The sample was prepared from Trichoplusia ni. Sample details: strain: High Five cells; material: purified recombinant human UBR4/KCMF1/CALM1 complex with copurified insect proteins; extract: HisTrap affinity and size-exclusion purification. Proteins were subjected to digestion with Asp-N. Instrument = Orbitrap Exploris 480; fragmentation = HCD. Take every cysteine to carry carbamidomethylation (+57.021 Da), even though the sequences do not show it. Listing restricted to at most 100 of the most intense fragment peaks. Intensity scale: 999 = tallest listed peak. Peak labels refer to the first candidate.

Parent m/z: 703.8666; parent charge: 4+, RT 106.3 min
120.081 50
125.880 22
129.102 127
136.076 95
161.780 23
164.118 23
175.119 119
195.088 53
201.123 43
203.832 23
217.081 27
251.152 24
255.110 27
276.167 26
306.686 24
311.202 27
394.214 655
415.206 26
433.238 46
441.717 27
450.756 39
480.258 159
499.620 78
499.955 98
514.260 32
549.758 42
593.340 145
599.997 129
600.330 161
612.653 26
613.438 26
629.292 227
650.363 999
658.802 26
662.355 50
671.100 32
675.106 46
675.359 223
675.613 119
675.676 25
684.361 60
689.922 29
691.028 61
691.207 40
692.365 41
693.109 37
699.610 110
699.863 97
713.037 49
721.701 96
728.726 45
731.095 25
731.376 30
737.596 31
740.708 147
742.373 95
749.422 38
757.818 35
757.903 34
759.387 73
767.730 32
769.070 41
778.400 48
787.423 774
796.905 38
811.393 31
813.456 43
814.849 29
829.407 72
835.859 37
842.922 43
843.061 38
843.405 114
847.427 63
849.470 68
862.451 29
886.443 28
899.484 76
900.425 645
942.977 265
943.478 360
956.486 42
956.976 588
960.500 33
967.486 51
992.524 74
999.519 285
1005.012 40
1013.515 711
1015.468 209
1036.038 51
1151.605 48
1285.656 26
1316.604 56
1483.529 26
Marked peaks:
- 120.081: imm(F)
- 175.119: y1
- 195.088: int. HG
- 201.123: int. LS
- 217.081: int. DT
- 251.152: int. LH
- 255.110: b2-NH3
- 276.167: y2
- 394.214: y7(2+)
- 415.206: b7(2+)
- 441.717: b8-H2O(2+)
- 450.756: y8(2+)
- 480.258: y4
- 499.620: y14(3+)
- 499.955: y14(3+) 13C
- 514.260: b4
- 549.758: b10-H2O(2+)
- 593.340: y5
- 599.997: y17(3+)
- 600.330: y17(3+) 13C
- 629.292: b5
- 650.363: y6
- 658.802: b12(2+)
- 675.106: y25(4+)
- 691.028: y20(3+)
- 699.610: precursor-NH3(4+)
- 699.863: precursor-NH3(4+) 13C
- 721.701: b20(3+)
- 728.726: y21(3+)
- 740.708: b21(3+)
- 742.373: b6
- 778.400: b22(3+)
- 787.423: y7
- 811.393: b7-H2O
- 813.456: y15(2+)
- 829.407: b7
- 843.405: b16(2+)
- 899.484: y17(2+)
- 956.976: b18(2+)
- 992.524: y19(2+)
- 1013.515: b19(2+)
- 1015.468: b9
- 1036.038: y20(2+)
- 1316.604: b12
Interpretation: DRLEDLSADTAEARAANILHGLGFTR
P(correct): 0.99
Molecular formula: C119H194N38O41
Bond coverage: 16 of 25
Residues whose order the peaks leave open: R2-E4, A8-D9, T10-A11, A13-A16, N17-I18, G23-F24